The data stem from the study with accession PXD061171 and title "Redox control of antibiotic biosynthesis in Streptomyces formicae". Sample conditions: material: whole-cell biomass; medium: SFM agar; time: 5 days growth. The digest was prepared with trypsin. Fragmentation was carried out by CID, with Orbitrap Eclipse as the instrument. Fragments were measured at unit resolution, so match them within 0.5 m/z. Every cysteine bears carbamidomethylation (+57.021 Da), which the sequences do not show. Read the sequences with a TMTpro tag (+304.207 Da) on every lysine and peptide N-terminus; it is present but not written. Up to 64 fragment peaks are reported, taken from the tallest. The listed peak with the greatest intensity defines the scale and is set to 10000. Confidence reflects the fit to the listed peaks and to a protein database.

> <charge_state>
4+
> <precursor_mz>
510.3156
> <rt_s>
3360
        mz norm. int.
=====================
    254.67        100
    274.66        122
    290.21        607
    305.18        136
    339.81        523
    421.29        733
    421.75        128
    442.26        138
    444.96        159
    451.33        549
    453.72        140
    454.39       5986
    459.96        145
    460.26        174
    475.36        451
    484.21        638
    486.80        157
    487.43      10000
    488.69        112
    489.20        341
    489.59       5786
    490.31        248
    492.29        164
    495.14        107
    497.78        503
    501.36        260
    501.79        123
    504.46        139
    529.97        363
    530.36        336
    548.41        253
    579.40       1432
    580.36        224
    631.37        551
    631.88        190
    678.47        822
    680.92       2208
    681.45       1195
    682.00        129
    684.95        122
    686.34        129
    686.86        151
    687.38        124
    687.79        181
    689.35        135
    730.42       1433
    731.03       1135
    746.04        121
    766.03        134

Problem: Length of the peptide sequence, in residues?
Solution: Number of residues: 13.

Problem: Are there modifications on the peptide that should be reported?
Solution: None to report.

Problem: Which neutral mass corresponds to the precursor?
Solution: 2037.233 Da, found by subtracting 1.00728 from the m/z and multiplying the difference by 4.

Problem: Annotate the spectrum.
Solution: y3++ 290.21, y4++ 339.81, y1+ 451.33, b9+++ 454.39, b10+++ 487.43, y3+ 579.40, y3+ iso1 580.36, b8++ 631.37, y4+ 678.47, b9++ 680.92, b10++ 730.42

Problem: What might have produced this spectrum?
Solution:
1. HPERPVQIVVAGK - 99%

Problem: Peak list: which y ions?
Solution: y1, y3 and y4.

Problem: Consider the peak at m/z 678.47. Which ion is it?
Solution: The peak at m/z 678.47 is the ion y4+, which here means the last 4 residues (VAGK), charge 1+.